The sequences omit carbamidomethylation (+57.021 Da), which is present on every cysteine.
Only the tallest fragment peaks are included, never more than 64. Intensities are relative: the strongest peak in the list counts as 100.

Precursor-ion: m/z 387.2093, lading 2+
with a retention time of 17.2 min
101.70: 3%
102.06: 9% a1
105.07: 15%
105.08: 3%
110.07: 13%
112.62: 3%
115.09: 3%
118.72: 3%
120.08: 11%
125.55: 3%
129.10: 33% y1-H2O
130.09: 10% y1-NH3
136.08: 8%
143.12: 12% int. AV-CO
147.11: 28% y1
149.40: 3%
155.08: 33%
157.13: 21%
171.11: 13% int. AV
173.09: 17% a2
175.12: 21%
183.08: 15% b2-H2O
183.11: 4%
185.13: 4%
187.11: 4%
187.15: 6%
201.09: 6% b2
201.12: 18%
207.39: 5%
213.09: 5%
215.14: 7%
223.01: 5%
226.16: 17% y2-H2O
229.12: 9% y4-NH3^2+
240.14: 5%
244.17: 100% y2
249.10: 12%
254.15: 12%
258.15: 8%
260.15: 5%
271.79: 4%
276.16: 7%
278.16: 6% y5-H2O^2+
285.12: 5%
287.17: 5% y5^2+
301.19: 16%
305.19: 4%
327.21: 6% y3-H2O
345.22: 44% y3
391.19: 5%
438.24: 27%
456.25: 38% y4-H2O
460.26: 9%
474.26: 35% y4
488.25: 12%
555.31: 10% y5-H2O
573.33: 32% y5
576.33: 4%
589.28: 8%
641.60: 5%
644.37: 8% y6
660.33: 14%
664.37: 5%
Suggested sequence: EAVETPK [very strong]
Chemical formula: C33H56N8O13 | Mass error: +9.5 ppm | Backbone bonds with an ion: 6 of 6 | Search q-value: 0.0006

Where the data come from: Digestion enzyme: trypsin. How were the spectra acquired? On Orbitrap Fusion Lumos, using HCD.